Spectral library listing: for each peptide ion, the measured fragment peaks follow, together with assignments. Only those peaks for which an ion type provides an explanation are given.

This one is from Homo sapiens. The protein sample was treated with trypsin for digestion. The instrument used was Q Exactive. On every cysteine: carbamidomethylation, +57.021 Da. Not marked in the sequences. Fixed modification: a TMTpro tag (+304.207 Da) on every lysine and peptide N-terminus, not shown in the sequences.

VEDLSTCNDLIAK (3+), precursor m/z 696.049
> 343.1613; 3 internal-NDL
> 390.1064; 14 internal-CND
> 404.2778; 6 b1+
> 451.3198; 34 y1+
> 491.1543; 10 internal-TCND
> 503.1890; 1 internal-CNDL
> 522.3557; 100 y2+
> 635.4391; 39 y3+
> 648.3505; 22 b3+
> 748.5240; 9 y4+
> 761.4343; 43 b4+
> 830.4559; 12 b5-H2O+
> 848.4657; 32 b5+
> 931.5076; 18 b6-H2O+
> 949.5129; 18 b6+
> 1338.6095; 24 b9+
Probability: 0.98

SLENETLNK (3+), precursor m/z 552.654
> 305.2136; 13 tag ion
> 392.2492; 11 b1+
> 451.3188; 38 y1+
> 487.3186; 4 b2-H2O+
> 505.3289; 24 b2+
> 548.3346; 17 y2-NH3+
> 565.3620; 100 y2+
> 634.3719; 56 b3+
> 661.4180; 4 y3-NH3+
> 678.4452; 35 y3+
> 748.4136; 38 b4+
> 779.4922; 11 y4+
> 877.4564; 33 b5+
> 960.4929; 36 b6-H2O+
> 978.5027; 13 b6+
Probability: 0.99

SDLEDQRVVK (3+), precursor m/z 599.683
> 451.3197; 10 y1+
> 467.3116; 14 y5++
> 507.2731; 16 b2+
> 550.3875; 6 y2+
> 620.3580; 4 b3+
> 649.4564; 8 y3+
> 749.4014; 9 b4+
> 864.4263; 100 b5+
Probability: 0.99

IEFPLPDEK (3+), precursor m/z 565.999
> 342.1284; 8 internal-PDE
> 451.3235; 12 y1+
> 547.3396; 18 b2+
> 580.3619; 15 y2+
> 666.4152; 6 a3+
> 694.4084; 100 b3+
> 792.4388; 59 y4+
> 904.5443; 27 b5+
Probability: 0.99